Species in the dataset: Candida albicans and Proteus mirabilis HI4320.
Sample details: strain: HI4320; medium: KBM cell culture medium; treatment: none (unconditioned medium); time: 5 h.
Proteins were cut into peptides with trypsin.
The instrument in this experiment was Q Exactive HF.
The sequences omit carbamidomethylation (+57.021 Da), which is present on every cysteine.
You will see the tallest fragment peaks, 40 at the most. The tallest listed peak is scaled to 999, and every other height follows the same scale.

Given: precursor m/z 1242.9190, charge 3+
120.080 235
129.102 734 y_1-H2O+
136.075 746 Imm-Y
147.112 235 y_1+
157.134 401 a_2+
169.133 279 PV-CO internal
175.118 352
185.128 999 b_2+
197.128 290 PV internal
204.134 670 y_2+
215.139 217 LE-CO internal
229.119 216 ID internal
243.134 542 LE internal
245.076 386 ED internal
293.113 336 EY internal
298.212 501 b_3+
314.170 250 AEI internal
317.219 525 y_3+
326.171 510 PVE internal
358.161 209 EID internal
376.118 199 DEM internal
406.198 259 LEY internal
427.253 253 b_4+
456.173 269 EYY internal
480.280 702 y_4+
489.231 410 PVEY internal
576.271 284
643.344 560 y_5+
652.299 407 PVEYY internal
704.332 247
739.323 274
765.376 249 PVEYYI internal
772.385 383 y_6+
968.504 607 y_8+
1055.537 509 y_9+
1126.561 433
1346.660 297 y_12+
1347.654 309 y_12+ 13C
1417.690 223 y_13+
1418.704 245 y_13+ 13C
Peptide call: ALLEYEDQTDALKAEIDEMMAGYASPVEYYIGK
P(correct): 0.90
Mods: none | Theoretical neutral mass: 3725.7368 Da | Matched intensity: 88% | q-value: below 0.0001 | Protein match: Phosphoenolpyruvate synthase (ppsA, B4EX56) | Location: 527-559 | Order not shown by the fragments: A1-L2, Y5-M20, G22-A24, P26-V27